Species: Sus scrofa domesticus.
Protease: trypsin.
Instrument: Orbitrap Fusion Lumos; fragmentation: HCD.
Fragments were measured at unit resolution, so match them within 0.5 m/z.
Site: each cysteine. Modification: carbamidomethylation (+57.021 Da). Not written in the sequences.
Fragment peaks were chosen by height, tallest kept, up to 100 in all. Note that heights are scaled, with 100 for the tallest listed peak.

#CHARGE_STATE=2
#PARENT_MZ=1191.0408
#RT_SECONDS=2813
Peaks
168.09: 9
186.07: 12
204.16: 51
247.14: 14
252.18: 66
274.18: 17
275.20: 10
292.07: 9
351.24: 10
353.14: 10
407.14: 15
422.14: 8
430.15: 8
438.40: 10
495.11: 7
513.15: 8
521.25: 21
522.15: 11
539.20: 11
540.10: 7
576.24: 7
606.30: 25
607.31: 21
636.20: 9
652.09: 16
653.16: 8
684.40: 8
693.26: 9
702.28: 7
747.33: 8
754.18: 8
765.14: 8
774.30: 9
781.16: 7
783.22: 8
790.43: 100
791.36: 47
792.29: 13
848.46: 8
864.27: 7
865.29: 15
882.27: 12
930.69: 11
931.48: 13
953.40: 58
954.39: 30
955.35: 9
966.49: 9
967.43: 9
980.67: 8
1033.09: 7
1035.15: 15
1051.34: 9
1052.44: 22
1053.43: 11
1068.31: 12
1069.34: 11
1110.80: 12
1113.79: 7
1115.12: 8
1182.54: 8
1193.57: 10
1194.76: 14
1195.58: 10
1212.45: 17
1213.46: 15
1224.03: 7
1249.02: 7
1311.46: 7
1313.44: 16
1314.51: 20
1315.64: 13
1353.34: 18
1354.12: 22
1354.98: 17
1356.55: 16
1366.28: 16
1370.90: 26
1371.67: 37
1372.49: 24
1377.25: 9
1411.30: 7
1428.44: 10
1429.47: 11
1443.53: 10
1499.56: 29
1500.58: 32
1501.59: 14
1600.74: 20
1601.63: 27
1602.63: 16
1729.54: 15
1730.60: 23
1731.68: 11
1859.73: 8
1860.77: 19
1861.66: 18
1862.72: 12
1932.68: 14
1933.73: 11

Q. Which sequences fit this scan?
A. VFCNMETGETCVYPSPASVPK(+8.01)
Estimated confidence: 99%
Other possibilities: none

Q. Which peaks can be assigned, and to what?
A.
- y2, 252.18
- y3, 351.24
- y4, 438.40
- y6, 606.30
- y7, 693.26
- y8, 790.43
- y9, 953.40
- y10, 1052.44
- y11, 1212.45
- y12, 1313.44
- y14, 1499.56
- y15, 1600.74
- y16, 1729.54
- y17, 1860.77
- b2, 247.14
- b3, 407.14
- b4, 521.25
- b5, 652.09
- b6, 781.16
- b7, 882.27
- b9, 1068.31
- b12, 1428.44
- b7-H2O, 864.27
- b9-NH3, 1051.34
- b11-H2O, 1311.46
- b12-NH3, 1411.30
- b7-NH3 or y16++, 865.29
- b5 isotope, 653.16
- y8 isotope, 791.36
- y9 isotope, 954.39
- y10 isotope, 1053.43
- y11 isotope, 1213.46
- y14 isotope, 1500.58
- y17 isotope, 1861.66

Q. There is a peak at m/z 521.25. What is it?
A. The ion b4 gives the peak at m/z 521.25; it corresponds to the first 4 residues (VFCN), charge 1+.